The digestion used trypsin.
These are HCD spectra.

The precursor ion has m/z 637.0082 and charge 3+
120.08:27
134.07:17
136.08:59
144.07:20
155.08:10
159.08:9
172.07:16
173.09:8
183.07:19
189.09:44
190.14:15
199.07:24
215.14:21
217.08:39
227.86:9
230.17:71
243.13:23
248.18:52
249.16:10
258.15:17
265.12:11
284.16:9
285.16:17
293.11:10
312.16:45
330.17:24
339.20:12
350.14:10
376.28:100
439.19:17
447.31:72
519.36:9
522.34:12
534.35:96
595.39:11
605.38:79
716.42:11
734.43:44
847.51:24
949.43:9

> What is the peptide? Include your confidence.
DTLYEGVNGLLEASAK(+229.16) (prob. 99%)

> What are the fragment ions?
ion	m/z
y1	376.28
y2	447.31
y3	534.35
y4	605.38
y5	734.43
y6	847.51
b2	217.08
b3	330.17
b9	949.43
y5-H2O	716.42
b2-H2O	199.07
b3-H2O	312.16
a2	189.09
int. AS	159.08
int. NG	172.07
int. TL	215.14
int. LE	243.13
int. YE-CO	265.12
int. NGL	285.16
int. YE	293.11
int. YEG	350.14
imm Y	136.08
tag ion	230.17

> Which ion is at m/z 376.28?
m/z 376.28 is due to y1, that is, the last residue (K), charge 1+.

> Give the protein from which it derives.
Large ribosomal subunit protein uL1 (RpL10Ab, Q9VTP4), residues 8 to 23.

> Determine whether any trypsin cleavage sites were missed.
There are none.

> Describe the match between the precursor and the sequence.
m/z (calc) = 637.0087; error = -0.8 ppm.